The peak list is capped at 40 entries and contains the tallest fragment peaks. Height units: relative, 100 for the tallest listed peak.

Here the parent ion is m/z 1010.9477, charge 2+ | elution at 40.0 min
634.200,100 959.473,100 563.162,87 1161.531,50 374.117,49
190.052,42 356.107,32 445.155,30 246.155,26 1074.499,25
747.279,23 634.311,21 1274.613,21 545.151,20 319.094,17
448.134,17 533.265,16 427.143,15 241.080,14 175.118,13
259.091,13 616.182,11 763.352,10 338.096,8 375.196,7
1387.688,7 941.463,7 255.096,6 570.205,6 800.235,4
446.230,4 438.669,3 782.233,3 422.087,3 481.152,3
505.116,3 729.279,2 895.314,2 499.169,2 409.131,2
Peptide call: (+42.01)-M(+15.99)EEDALLSDPVETSAEAR
P(correct): 0.99
Molecular formula: C82H133N21O36S
Mass error: -6.6 ppm
Organism: Homo sapiens
Observed mass: 2019.881 Da
Peak assignments:
  175.118 y1
  246.155 y2
  375.196 y3
  446.230 y4
  533.265 y5
  634.311 y6
  763.352 y7
  959.473 y9
  1074.499 y10
  1161.531 y11
  1274.613 y12
  1387.688 y13
  190.052 b1
  319.094 b2
  448.134 b3
  563.162 b4
  634.200 b5
  747.279 b6
  941.463 y9-H2O
  255.096 b2-CH4SO
  545.151 b4-H2O
  616.182 b5-H2O
  241.080 internal EE-H2O
  259.091 internal EE
  356.107 internal EED-H2O
  374.117 internal EED
  445.155 internal EEDA

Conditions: Biological source: Homo sapiens. The peptides come from proteins digested with trypsin. Fragmentation was done with HCD.